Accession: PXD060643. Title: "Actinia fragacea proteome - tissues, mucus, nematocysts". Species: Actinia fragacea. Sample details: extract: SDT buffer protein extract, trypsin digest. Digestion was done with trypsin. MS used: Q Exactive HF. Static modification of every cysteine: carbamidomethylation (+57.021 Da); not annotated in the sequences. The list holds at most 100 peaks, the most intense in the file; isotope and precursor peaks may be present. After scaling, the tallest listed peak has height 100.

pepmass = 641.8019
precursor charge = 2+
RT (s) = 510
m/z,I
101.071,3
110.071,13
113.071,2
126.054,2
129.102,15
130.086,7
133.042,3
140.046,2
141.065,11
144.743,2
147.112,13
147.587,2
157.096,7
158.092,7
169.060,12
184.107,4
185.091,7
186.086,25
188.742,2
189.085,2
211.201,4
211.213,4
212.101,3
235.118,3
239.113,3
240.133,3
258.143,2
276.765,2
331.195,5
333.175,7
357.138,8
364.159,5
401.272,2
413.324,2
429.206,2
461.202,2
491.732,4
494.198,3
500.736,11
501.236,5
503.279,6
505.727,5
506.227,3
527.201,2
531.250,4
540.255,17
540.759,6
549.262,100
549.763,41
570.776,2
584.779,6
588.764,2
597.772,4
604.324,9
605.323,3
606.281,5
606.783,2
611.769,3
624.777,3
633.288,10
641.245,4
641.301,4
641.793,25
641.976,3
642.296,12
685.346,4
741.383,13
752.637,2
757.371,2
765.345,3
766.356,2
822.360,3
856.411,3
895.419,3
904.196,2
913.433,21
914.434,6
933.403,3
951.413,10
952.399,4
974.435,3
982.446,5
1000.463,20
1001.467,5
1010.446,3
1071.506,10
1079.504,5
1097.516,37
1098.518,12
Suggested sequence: ANPSGDHTGLGEK
How sure: very strong, 99%
Formula: C52H83N17O21
Calculated monoisotopic mass: 1281.5949 Da
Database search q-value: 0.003
Source protein: Vinculin (LOC116293823, A0A6P8HPZ5)
Residues: 394-406
Precursor neutral mass: 1281.589 Da
Termini: one end was not made by the enzyme
Peak annotations: 110.071 H immonium, 129.102 y1-H2O+, 130.086 y1-NH3+, 147.112 y1+, 157.096 internal PS-CO, 158.092 a2+, 169.060 b2-NH3+, 184.107 internal NP-CO, 185.091 internal PS, 186.086 b2+, 212.101 internal NP, 239.113 internal HT, 258.143 y2-H2O+, 333.175 y3+, 357.138 internal PSGD, 491.732 y10-H2O++, 494.198 internal PSGDH, 500.736 y10++, 501.236 y10++ M+1, 503.279 y5+, 540.255 y11-H2O++, 540.759 y11-H2O++ M+1, 549.262 y11++, 549.763 y11++ M+1, 597.772 y12-NH3++, 604.324 y6+, 605.323 y6+ M+1, 606.281 y12++, 606.783 y12++ M+1, 633.288 precursor-NH3++, 741.383 y7+, 856.411 y8+, 895.419 y9-H2O+, 913.433 y9+, 914.434 y9+ M+1, 933.403 b10-NH3+, 982.446 y10-H2O+, 1000.463 y10+, 1001.467 y10+ M+1, 1079.504 y11-H2O+, 1097.516 y11+, 1098.518 y11+ M+1